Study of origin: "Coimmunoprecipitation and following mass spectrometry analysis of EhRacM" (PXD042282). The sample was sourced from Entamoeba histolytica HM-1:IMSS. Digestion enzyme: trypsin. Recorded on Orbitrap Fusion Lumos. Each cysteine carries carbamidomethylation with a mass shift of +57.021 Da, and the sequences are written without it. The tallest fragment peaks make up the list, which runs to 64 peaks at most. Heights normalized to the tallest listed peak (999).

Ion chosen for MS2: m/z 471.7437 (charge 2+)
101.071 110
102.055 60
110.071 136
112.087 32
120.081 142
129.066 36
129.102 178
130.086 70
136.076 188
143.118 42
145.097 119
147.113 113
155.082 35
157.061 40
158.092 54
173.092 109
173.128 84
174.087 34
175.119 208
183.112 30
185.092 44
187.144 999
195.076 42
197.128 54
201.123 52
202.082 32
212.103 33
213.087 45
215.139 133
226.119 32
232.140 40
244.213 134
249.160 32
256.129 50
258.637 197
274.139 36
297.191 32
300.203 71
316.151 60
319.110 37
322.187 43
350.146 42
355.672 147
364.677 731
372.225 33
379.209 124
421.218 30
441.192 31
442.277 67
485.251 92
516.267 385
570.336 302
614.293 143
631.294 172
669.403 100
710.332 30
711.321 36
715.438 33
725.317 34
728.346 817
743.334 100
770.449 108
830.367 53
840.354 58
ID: TLPDHFGR (0.99)
Elemental formula: C42H63N13O12
Backbone bonds with an ion: 7 of 7
Protein's organism: Entamoeba histolytica
Precursor neutral mass: 941.473 Da
Residues whose order the peaks leave open: none
Assignments: imm(H) = 110.071, imm(R-NH3) = 112.087, imm(F) = 120.081, y1-NH3 = 158.092, y1 = 175.119, int. PD-CO = 185.092, a2 = 187.144, b2-H2O = 197.128, int. PD = 213.087, b2 = 215.139, y2 = 232.140, y4^2 = 258.637, y5^2 = 316.151, int. PDH = 350.146, y6-H2O^2 = 355.672, y6^2 = 364.677, y3 = 379.209, y7^2 = 421.218, y4 = 516.267, y5 = 631.294, y6-H2O = 710.332, y6-NH3 = 711.321, y6 = 728.346
Probably mixed in: NSEEYFR, charge 2, m/z 472.71; its peaks: b2 = 202.082, y2 = 322.187, y3 = 485.251, y4 = 614.293, y5 = 743.334, y6 = 830.367